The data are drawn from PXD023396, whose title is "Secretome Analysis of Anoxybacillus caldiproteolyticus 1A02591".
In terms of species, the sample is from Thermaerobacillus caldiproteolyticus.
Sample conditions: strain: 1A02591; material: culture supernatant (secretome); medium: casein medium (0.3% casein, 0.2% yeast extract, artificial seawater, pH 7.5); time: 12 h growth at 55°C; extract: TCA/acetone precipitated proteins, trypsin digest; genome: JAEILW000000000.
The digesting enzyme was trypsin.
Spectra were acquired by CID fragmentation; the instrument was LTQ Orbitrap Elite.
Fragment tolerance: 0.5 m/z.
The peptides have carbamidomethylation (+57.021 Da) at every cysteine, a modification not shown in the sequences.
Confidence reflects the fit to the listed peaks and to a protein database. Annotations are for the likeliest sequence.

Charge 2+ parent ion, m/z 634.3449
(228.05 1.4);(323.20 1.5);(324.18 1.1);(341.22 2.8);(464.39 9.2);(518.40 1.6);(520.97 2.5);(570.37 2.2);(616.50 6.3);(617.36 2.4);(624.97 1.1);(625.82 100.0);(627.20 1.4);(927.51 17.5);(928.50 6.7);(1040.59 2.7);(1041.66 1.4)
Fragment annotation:
m/z 323.20: b3-H2O
m/z 341.22: b3
m/z 464.39: y8²⁺
m/z 520.97: y9²⁺
m/z 570.37: y10²⁺
m/z 625.82: precursor-H2O²⁺
m/z 927.51: y8
m/z 928.50: y8 iso1
m/z 1040.59: y9
m/z 1041.66: y9 iso1
Possible peptides:
1. QVIPMHVQTSK: highly likely
Modified residues: none
Explained intensity: 91%
Bonds covered: 3 of 10
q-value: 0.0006
Protein match: Putative Zn-dependent peptidase (HNR31_003376, A0A7V9Z9G8)
Neutral mass: 1266.675 Da